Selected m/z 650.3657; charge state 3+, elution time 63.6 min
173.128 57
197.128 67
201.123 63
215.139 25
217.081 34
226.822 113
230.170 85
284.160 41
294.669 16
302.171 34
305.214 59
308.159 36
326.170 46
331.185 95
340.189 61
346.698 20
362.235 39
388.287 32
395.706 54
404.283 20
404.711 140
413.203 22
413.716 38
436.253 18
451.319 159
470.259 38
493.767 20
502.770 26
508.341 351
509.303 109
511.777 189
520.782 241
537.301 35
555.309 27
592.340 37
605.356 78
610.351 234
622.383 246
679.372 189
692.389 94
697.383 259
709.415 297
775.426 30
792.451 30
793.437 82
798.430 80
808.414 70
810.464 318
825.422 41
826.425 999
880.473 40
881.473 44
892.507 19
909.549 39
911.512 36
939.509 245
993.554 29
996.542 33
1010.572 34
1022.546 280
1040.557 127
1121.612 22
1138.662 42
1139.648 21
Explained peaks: 173.128 = int TV-CO, 197.128 = int IT-H2O, 201.123 = int TV, 215.139 = int IT, 217.081 = int SE, 284.160 = int TVT-H2O, 302.171 = int TVT, 305.214 = whole tag, 346.698 = y(4)-NH3(2+), 362.235 = b(1), 451.319 = y(1), 508.341 = y(2), 509.303 = b(2), 592.340 = b(3)-H2O, 605.356 = y(3)-NH3, 610.351 = b(3), 622.383 = y(3), 679.372 = b(4)-H2O, 692.389 = y(4)-NH3, 697.383 = b(4), 709.415 = y(4), 792.451 = y(5)-H2O, 793.437 = y(5)-NH3, 798.430 = a(5), 808.414 = b(5)-H2O, 810.464 = y(5), 826.425 = b(5), 892.507 = y(6)-NH3, 911.512 = a(6), 939.509 = b(6), 993.554 = y(7)-NH3, 1010.572 = y(7), 1022.546 = b(7)-H2O, 1040.557 = b(7), 1121.612 = b(8)-H2O
Match: (+304.21)-GFTSEITVTSNGK(+304.21)
How sure: 99%
Error: -0.5 ppm
Matched intensity: 75%
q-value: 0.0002
Order not fixed by the main ion series: none

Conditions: Peptides were generated by digestion with trypsin. The instrument in this experiment was Orbitrap Fusion Lumos.